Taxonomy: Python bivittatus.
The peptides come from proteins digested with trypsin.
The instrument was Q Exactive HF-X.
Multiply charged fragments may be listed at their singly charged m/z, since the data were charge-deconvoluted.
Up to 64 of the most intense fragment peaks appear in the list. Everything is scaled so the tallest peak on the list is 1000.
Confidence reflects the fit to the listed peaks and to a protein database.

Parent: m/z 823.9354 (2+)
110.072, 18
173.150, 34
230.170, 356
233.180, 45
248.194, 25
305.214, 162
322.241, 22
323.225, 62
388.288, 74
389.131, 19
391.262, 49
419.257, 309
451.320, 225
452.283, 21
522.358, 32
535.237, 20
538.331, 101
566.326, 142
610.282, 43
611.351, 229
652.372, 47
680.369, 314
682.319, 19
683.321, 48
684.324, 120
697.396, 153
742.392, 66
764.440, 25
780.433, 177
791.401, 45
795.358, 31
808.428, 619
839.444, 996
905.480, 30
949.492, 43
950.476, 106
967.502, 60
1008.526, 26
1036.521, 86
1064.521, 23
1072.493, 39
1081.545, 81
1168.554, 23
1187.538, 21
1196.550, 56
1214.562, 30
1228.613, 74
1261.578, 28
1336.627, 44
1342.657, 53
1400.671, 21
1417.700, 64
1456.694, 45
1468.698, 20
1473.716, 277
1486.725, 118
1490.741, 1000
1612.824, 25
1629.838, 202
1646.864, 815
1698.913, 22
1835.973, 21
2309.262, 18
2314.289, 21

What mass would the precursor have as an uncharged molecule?
It is 1645.856 Da, since (m/z − 1.00728) × 2 gives that value.

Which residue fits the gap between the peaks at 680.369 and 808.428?
Gap of 128.059 observed, consistent with residue mass 128.059 for glutamine (Q).

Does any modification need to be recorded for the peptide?
Yes, it is modified: a TMTpro tag on the N-terminus, carbamidomethylation on C7 and a TMTpro tag on K8.

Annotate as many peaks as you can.
451.320 y1
611.351 y2
742.392 y3
839.444 y4
967.502 y5
1081.545 y6
1228.613 y7
419.257 b1
566.326 b2
680.369 b3
808.428 b4
905.480 b5
1036.521 b6
1196.550 b7
950.476 y5-NH3
1064.521 y6-NH3
791.401 b4-NH3
391.262 a1
538.331 a2
652.372 a3
780.433 a4
1008.526 a6
1168.554 a7
1646.864 p
389.131 PMC[Carbamidomethyl] internal
305.214 intact tag

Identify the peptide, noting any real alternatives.
[TMTpro]-NFNQPMC[Carbamidomethyl]K[TMTpro] (0.99)

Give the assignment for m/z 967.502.
m/z 967.502 represents y5, namely the last 5 residues (QPMCK), charge 1+.

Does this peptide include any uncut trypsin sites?
None present.

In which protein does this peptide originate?
Succinyl-CoA:3-ketoacid-coenzyme A transferase (OXCT1, A0A9F2KWL1), residues 240 to 247.